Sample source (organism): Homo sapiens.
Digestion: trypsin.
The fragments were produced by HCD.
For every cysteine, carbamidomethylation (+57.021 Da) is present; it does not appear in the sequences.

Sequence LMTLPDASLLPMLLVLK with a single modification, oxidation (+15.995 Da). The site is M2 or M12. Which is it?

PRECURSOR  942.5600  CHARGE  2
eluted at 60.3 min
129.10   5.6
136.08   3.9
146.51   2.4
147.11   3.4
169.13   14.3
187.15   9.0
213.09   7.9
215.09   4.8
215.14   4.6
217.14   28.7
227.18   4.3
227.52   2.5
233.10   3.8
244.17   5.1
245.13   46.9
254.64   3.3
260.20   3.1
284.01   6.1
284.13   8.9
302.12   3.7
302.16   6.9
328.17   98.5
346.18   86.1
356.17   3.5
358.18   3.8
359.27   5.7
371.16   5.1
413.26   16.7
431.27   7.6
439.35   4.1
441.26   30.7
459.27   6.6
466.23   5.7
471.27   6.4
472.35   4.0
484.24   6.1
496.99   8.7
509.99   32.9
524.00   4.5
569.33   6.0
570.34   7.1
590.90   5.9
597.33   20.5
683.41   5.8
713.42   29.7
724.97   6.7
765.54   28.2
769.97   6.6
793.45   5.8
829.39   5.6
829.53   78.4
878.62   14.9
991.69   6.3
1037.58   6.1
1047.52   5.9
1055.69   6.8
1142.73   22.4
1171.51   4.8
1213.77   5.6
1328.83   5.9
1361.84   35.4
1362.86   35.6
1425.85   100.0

Modification site M12, peptide LMTLPDASLLPM[+15.9949]LLVLK. The observation of b3 at 346.18, y7 at 829.53 and y13 at 1425.85 is consistent with M12 and inconsistent with M2.

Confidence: firm, 99%
Annotated peaks:
* 129.10 = y1-H2O
* 147.11 = y1
* 187.15 = int(TL-CO)
* 213.09 = int(PD)
* 215.09 = int(MT-H2O)
* 215.14 = int(TL)
* 217.14 = a2
* 227.18 = int(LL)
* 233.10 = int(MT)
* 245.13 = b2
* 260.20 = y2
* 284.13 = int(PDA)
* 328.17 = b3-H2O
* 346.18 = b3
* 358.18 = int(LPM[+15.9949])
* 359.27 = y3
* 371.16 = int(PDAS)
* 431.27 = a4
* 441.26 = b4-H2O
* 459.27 = b4
* 471.27 = int(LLPM[+15.9949])
* 472.35 = y4
* 570.34 = int(PM[+15.9949]LLV)
* 597.33 = int(PDASLL)
* 713.42 = y13++
* 769.97 = y14++
* 829.53 = y7
* 878.62 = y8-CH4SO
* 1037.58 = b10-H2O
* 1055.69 = y9
* 1142.73 = y10
* 1213.77 = y11
* 1425.85 = y13